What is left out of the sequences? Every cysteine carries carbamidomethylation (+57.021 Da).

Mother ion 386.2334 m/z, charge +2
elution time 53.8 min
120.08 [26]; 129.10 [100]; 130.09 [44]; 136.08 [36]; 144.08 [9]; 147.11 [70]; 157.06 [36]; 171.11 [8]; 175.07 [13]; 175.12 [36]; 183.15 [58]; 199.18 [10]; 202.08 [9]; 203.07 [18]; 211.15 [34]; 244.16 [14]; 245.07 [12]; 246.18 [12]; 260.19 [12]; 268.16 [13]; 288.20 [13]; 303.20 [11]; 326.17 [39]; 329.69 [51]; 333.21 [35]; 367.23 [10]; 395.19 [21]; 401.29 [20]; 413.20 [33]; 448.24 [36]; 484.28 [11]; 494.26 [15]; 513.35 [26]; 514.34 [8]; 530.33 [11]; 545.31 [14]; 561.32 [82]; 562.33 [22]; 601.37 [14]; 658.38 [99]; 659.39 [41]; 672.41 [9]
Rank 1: LPLDSVK
Estimated probability: 99%
Theoretical neutral mass: 770.4538 Da
Precursor mass error: -2.0 ppm
Cleavages seen: 6 of 6
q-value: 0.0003
From protein: Protein Niban 1 (Niban1, Q9ESN0)
Taxon: Rattus norvegicus
Residues the ladder does not order: none
Peak annotations: 129.10 y1-H2O | 658.38 y6 | 561.32 y5 | 147.11 y1 | 183.15 a2 | 329.69 y6++ | 130.09 y1-NH3 | 326.17 internal-PLD | 448.24 y4 | 333.21 y3 | 211.15 b2 | 413.20 internal-PLDS | 203.07 internal-DS | 175.07 internal-DS-CO | 246.18 y2

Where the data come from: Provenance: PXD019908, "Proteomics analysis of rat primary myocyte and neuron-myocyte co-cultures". Sample species: Rattus norvegicus. Sample details: material: neonatal cardiomyocyte and sympathetic neuron co-culture cells; treatment: co-culture with sympathetic stellate neurons. Cleaved with trypsin. What were the spectra measured on? Q Exactive.